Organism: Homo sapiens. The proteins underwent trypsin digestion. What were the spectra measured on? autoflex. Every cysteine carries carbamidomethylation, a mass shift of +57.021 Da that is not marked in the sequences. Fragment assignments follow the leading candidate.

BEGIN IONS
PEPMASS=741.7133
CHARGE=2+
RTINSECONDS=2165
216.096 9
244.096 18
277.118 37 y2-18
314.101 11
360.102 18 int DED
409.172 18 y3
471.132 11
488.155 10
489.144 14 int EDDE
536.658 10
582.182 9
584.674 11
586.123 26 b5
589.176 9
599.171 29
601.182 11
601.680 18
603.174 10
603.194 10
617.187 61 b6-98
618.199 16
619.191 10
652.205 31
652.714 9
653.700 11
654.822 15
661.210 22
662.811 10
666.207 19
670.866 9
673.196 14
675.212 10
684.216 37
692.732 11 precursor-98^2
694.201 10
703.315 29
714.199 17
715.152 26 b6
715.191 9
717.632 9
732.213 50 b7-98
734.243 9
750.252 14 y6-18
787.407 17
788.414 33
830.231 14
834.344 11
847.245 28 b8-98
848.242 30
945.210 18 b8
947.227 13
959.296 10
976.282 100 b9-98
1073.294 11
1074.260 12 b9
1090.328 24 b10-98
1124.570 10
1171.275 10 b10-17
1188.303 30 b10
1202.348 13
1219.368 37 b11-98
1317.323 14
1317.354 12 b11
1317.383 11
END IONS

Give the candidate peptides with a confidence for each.
GDMS[Phospho]DEDDENEF, 0.99

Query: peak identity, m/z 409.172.
m/z 409.172: y3, the last 3 residues (NEF), charge 1+.

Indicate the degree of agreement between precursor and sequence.
Theoretical m/z = 741.7162, thus error = -3.9 ppm.

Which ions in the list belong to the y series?
y3.

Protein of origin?
Oxysterol-binding protein 1 (OSBP, P22059), residues 348 to 359.